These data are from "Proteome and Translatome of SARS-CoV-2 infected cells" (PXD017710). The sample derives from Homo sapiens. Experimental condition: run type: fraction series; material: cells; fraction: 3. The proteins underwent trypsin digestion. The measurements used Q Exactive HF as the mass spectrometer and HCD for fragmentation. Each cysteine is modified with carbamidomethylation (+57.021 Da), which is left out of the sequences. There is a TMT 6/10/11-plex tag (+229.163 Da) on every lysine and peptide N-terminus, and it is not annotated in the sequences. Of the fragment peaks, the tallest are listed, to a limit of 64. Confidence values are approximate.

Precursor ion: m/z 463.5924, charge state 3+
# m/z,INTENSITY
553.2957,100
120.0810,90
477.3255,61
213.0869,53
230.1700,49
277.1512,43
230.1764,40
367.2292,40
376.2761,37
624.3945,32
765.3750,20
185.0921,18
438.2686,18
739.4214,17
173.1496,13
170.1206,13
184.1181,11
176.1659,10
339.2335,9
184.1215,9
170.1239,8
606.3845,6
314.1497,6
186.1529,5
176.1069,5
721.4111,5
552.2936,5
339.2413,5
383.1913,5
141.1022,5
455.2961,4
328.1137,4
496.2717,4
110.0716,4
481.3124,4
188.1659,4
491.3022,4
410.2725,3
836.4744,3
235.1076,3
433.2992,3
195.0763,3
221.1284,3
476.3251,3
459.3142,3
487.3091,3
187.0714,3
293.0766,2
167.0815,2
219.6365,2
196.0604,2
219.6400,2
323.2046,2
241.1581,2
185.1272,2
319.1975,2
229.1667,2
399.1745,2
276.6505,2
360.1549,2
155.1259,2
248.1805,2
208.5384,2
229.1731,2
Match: HEMGTLDK, 0.40 or HEGMTLDK, 0.10
The order of two neighbouring residues is in doubt.
Assigned peaks, taking the likeliest candidate: 110.0716 = immonium H | 184.1181 = b1++ | 230.1700 = tag ion | 339.2335 = a1 | 367.2292 = b1 | 376.2761 = y1 | 491.3022 = y2 | 496.2717 = b2